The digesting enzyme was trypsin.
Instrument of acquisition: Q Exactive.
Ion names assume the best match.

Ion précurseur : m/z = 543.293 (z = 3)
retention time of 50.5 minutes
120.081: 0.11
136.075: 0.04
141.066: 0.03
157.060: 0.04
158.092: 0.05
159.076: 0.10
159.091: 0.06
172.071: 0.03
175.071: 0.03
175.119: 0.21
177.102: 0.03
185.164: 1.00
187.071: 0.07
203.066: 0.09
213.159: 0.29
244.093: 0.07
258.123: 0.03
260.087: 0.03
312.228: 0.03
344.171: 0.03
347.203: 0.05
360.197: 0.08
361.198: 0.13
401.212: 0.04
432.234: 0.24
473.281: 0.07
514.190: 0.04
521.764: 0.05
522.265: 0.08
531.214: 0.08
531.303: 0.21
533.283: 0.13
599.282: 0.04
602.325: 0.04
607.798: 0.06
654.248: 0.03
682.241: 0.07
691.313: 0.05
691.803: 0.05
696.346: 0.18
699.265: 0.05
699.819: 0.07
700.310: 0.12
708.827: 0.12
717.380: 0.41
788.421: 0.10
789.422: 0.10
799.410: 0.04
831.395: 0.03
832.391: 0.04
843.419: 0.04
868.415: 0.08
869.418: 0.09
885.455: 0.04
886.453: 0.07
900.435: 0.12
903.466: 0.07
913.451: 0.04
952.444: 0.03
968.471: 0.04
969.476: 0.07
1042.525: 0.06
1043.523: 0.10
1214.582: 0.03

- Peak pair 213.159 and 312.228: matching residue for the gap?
  The gap is 99.069, which matches valine (V), residue mass 99.068.

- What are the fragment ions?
  - 158.092: y1-NH3
- 175.119: y1
- 185.164: a2
- 213.159: b2
- 312.228: b3
- 360.197: y3
- 473.281: y4
- 602.325: y5
- 831.395: y7

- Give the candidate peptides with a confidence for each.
  IVVLGSEVNDEIANR, probability 99%

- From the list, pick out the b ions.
  b2 and b3.

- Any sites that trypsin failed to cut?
  No, none.

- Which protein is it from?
  ATP-dependent Clp protease proteolytic subunit (clpP, A0A9R0UC01), residues 30 to 44.

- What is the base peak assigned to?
  That's a2 at m/z 185.164, in other words the first 2 residues (IV), charge 1+, minus CO.